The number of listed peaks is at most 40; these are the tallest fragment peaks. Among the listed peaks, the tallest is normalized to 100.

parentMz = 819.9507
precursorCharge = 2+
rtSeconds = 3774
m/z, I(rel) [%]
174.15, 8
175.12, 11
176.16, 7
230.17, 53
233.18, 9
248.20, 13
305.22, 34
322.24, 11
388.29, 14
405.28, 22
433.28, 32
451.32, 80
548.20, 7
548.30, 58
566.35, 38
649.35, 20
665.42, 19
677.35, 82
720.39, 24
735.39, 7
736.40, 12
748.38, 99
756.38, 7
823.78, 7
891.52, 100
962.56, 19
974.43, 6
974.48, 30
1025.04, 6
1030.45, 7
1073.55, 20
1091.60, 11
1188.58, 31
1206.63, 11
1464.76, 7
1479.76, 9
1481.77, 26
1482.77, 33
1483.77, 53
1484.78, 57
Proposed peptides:
1. (tmtpro)-QDEAPEVDK(tmtpro) (prob. 0.99)
Mods: a TMTpro tag on the N-terminus and a TMTpro tag on K9 | Intensity explained: 66% | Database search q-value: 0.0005 | Organism: Mus musculus | Neutral mass: 1637.887 Da | Stretches of unproven order: P5-E6
Peak labels:
| m/z | ion |
|---|---|
| 305.22 | tag ion |
| 405.28 | a(1) |
| 433.28 | b(1) |
| 451.32 | y(1) |
| 548.30 | b(2) |
| 566.35 | y(2) |
| 649.35 | a(3) |
| 665.42 | y(3) |
| 677.35 | b(3) |
| 720.39 | a(4) |
| 748.38 | b(4) |
| 891.52 | y(5) |
| 962.56 | y(6) |
| 974.48 | b(6) |
| 1073.55 | b(7) |
| 1091.60 | y(7) |
| 1188.58 | b(8) |
| 1206.63 | y(8) |

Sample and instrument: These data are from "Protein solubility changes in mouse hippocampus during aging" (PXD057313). The sample comes from Mus musculus. Sample details: run type: fraction series; material: hippocampus; fraction: 15. Proteins were digested with trypsin. Mass spectrometer Orbitrap Exploris 480, fragmentation HCD.